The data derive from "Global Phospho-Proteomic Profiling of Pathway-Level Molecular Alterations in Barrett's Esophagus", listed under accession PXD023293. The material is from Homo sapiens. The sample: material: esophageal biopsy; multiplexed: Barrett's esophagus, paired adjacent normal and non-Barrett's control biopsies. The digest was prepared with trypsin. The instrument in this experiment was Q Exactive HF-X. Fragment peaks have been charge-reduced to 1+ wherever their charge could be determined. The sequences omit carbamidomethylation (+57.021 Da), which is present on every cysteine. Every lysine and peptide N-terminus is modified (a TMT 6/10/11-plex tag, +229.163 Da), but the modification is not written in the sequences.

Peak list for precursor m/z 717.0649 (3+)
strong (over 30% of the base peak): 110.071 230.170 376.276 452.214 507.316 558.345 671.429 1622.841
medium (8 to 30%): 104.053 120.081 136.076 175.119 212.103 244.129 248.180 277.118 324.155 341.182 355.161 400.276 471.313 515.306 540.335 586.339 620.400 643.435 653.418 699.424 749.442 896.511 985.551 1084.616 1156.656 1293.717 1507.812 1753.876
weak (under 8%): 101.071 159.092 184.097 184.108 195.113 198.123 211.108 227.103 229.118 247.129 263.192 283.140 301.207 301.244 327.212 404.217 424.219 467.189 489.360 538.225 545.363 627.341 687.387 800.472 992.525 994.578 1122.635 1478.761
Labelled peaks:
  101.071 Imm-Q
  104.053 Imm-M
  120.081 Imm-F
  195.113 internal PP
  227.103 internal PE
  230.170 whole tag
  277.118 internal FE
  301.207 b1
  324.155 internal PPE
  355.161 internal PEQ
  376.276 y1
  400.276 b2
  452.214 internal PPEQ
  471.313 b3
  507.316 y2
  540.335 b4-H2O
  558.345 b4
  620.400 y3
  643.435 a5
  653.418 b5-H2O
  671.429 b5
  749.442 y4
  896.511 y5
  994.578 b8
  1122.635 b9
  1478.761 y10
Peptide call: AVASLPPEQMFELMK
Confidence: 99%
Error: +0.0 ppm
Explained intensity: 61%